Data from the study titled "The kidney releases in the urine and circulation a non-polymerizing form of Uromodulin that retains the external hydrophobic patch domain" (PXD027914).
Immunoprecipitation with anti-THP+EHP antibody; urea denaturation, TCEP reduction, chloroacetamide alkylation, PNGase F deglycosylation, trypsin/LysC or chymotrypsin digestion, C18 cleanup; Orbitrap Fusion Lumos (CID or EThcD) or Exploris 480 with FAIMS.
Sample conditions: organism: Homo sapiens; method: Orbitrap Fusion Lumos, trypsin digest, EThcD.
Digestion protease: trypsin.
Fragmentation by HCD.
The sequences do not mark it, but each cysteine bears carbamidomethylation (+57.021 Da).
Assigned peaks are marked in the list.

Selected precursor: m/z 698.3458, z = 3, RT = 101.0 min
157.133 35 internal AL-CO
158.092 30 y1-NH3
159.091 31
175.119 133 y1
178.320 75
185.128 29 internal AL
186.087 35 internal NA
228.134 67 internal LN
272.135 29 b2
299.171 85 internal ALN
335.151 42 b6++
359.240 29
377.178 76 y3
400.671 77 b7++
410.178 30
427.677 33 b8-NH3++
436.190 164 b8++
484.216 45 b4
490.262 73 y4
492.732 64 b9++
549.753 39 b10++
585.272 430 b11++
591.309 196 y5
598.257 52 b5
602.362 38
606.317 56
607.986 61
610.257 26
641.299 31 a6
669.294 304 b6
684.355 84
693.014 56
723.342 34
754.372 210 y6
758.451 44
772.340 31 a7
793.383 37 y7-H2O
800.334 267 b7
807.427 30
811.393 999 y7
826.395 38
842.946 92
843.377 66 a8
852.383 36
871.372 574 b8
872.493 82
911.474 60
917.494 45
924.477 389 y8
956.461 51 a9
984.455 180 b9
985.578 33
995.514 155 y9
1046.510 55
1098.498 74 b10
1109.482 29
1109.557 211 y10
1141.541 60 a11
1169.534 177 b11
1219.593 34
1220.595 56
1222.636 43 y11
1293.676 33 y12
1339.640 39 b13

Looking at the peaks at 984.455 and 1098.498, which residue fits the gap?
It works out to 114.043, which fits asparagine (N) (residue mass 114.043).

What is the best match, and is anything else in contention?
RDPDNAMALNALGYTLSDR
Probability: 0.90

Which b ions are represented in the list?
b2, b4, b5, b6, b7, b8, b9, b10, b11 and b13.

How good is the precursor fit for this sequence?
Calculation gives m/z 698.3409, hence an error of +7.1 ppm.